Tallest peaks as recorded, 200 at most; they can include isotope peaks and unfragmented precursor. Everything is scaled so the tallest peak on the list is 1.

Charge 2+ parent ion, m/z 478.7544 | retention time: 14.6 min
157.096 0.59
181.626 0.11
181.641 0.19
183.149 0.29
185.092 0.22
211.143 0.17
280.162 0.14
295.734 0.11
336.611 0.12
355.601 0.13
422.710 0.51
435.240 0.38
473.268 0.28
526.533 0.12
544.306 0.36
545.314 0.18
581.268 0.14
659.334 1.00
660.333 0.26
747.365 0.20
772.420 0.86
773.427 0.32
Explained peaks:
659.334 → y7
772.420 → y8
157.096 → a2
435.240 → y9(2+)
544.306 → y6
773.427 → y8+i
183.149 → internal PL-CO
473.268 → y5
660.333 → y7+i
185.092 → b2
545.314 → y6+i
211.143 → internal PL
280.162 → b3-H2O
Suggested sequence: SPLDAPSAAK - 99%
Modified residues: none | Theoretical neutral mass: 955.4975 Da | Intensity explained: 75% | Bonds covered: 5 of 9 | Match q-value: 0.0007 | Protein: Golgi to ER traffic protein 2 (GET2, P40056) | Residues: 45-54 | Residues whose order the peaks leave open: P6-K10

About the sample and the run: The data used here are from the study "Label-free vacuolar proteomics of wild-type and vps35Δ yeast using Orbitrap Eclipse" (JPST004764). The sample was taken from Saccharomyces cerevisiae. The sample: strain: BY4741; material: isolated vacuoles; genotype: wild type; time: stationary phase. Protease: trypsin. Fragment spectra were generated by HCD and measured on Orbitrap Eclipse.